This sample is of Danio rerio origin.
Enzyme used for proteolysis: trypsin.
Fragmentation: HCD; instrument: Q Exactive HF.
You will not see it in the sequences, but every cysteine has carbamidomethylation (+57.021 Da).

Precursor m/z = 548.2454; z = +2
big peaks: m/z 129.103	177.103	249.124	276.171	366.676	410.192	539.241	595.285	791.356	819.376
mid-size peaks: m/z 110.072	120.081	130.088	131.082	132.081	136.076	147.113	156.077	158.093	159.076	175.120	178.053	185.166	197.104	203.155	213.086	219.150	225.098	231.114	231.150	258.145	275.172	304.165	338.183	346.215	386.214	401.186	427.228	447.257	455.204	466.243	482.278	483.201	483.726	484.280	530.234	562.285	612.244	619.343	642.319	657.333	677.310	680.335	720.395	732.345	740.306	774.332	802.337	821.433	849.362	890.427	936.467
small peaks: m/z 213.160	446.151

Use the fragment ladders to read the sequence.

With a charge of 2+, the precursor at m/z 548.2454 amounts to 1094.476 Da as a neutral molecule.

y ions, from the C-terminus, starting at water plus a proton (19.018):
y1 175.120: +156.102 = R
y2 338.183: +163.063 = Y
y3 466.243: +128.060 = Q
y4 595.285: +129.042 = E
y5 732.345: +137.060 = H
y6 819.376: +87.031 = S
The whole peptide (MH+) lies 276.11 above the last y ion, matching possibly E + F (order not shown)

Combined: (276.11 Da)SHEQYR. These steps give only the mass of each gap.

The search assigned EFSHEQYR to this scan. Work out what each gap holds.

- EF: calculated 276.111, observed 276.11
Calculated mass 1094.478 Da; observed 1094.476 Da.

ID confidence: 99%
Matched peaks: H immonium at 110.072; F immonium at 120.081; Y immonium at 136.076; y1-NH3 at 158.093; y1 at 175.120; int(SH-CO) at 197.104; int(SH) at 225.098; a2 at 249.124; y2 at 338.183; y5^2 at 366.676; y6-H2O^2 at 401.186; y6^2 at 410.192; y3 at 466.243; b4-H2O at 483.201; y7^2 at 483.726; precursor-H2O^2 at 539.241; y4 at 595.285; b5-H2O at 612.244; y5 at 732.345; b6-H2O at 740.306; y6 at 819.376